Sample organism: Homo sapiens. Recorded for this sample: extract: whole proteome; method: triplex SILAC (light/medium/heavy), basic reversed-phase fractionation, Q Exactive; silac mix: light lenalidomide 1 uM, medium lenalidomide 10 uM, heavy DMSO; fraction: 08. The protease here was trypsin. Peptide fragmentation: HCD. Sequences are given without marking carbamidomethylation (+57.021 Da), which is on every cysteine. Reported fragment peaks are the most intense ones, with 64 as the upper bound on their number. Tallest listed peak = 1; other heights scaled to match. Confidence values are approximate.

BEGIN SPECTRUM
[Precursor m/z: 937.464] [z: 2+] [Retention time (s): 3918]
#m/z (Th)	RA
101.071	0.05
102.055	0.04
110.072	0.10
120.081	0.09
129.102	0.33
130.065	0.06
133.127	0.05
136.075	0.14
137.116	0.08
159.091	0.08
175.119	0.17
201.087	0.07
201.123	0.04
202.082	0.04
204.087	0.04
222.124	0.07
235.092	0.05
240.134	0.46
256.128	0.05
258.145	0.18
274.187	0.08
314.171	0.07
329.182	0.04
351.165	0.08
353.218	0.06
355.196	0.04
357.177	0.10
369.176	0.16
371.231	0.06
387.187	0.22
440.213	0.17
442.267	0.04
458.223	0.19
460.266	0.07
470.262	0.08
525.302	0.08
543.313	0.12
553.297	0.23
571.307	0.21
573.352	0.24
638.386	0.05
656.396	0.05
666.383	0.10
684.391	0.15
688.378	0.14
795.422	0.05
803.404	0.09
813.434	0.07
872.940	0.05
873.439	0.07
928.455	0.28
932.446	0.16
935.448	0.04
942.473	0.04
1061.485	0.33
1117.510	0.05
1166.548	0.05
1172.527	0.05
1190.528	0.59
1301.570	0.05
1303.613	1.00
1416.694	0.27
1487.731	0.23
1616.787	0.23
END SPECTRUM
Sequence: EKEAILEEEDDLWVR
Certainty: secure
Alternative assignments: nothing close
Explained intensity: 78%
Source protein: Syntaxin-binding protein 3 (STXBP3, O00186)
Position in protein: 277-291
Precursor neutral mass: 1872.913 Da
Assignments:
  102.055 a1
  159.091 immonium W
  175.119 y1
  201.087 internal-EA
  240.134 b2-H2O
  258.145 b2
  274.187 y2
  314.171 internal-EAI
  329.182 internal-KEA
  369.176 b3-H2O
  387.187 b3
  440.213 b4-H2O
  442.267 internal-KEAI
  458.223 b4
  460.266 y3
  543.313 a5
  553.297 b5-H2O
  571.307 b5
  573.352 y4
  656.396 a6
  666.383 b6-H2O
  684.391 b6
  688.378 y5
  795.422 b7-H2O
  803.404 y6
  813.434 b7
  872.940 y14²⁺
  873.439 y14²⁺ M+1
  928.455 parent-H2O²⁺
  932.446 y7
  942.473 b8
  1061.485 y8
  1172.527 y9-H2O
  1190.528 y9
  1301.570 b11
  1303.613 y10
  1416.694 y11
  1487.731 y12
  1616.787 y13